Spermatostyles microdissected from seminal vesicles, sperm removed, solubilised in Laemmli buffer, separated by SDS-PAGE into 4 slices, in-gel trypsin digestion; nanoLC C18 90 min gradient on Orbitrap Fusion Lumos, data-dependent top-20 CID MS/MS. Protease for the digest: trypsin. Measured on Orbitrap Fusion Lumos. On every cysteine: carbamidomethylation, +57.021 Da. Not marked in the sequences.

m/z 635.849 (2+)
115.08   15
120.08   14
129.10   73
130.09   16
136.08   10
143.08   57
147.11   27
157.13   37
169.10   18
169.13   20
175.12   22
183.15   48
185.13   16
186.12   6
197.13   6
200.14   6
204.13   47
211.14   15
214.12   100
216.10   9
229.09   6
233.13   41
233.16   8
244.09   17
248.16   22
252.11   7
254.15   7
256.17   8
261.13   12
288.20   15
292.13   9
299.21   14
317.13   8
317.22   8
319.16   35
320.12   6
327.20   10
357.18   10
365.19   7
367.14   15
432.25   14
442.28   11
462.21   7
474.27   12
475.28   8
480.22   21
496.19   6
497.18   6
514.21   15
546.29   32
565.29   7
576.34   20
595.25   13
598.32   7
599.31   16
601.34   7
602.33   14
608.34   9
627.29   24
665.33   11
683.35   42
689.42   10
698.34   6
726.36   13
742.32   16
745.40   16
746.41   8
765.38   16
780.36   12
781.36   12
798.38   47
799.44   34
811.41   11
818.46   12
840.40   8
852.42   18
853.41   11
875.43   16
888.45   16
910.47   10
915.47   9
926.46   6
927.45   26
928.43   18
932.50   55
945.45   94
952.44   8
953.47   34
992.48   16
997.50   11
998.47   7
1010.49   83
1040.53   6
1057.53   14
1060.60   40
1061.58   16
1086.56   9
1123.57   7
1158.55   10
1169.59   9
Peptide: ALNNLHYQLGK
Estimated probability: 90%
PTMs: none
Monoisotopic mass: 1269.6830 Da
Share of listed intensity explained: 15%
Backbone bonds with an ion: 6 of 10
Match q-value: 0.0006
Order taken from the database: A1-L2, N3-L5, Y7-Q8
Labelled peaks: {"y1-H2O": 129.10, "y1-NH3": 130.09, "Imm-Y": 136.08, "y1": 147.11, "a2": 157.13, "b2": 185.13, "y2-H2O": 186.12, "y2": 204.13, "y3-H2O": 299.21, "y3": 317.22, "y5": 608.34, "y6": 745.40, "y9": 1086.56}